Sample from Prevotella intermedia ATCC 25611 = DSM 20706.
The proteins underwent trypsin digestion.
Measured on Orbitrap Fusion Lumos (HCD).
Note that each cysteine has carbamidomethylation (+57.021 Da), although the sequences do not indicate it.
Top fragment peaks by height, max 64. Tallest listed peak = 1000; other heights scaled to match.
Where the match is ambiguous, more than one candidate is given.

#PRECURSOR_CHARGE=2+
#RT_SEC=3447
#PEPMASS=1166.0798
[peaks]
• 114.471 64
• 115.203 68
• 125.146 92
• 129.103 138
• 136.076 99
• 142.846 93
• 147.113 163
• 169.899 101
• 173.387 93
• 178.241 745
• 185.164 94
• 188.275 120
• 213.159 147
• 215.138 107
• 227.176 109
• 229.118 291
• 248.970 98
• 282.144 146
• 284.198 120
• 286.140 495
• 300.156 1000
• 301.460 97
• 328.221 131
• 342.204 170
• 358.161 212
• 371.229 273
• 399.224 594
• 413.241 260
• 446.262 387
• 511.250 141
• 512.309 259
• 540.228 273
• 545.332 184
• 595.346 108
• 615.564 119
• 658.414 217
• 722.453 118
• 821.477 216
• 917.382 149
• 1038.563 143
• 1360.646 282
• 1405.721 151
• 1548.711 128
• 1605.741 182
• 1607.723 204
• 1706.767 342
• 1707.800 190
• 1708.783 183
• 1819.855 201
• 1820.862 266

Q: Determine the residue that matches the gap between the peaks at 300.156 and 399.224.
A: Subtraction gives 99.068, which matches the residue mass of valine (V) (99.068).

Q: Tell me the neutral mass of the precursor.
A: 2330.145 Da [(m/z − 1.00728) × 2].

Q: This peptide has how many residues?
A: 21 residues long.

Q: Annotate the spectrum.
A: {"y1-18": 129.10, "imm Y": 136.08, "y1": 147.11, "internal VI-28": 185.16, "internal VI": 213.16, "internal LT": 215.14, "internal IL": 227.18, "b2": 229.12, "b3-18": 282.14, "internal AVI": 284.20, "internal DAV": 286.14, "b3": 300.16, "internal ILT": 328.22, "y3-18": 371.23, "b4": 399.22, "y4": 446.26, "b5": 512.31, "y5": 545.33, "y6": 658.41, "y7": 821.48, "y11": 1360.65, "y13": 1548.71, "y14": 1605.74, "y15": 1706.77, "y16": 1819.86, "y16 M+1": 1820.86}

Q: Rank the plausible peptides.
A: IDAVILTGGMCYSEYLVGELK (99%)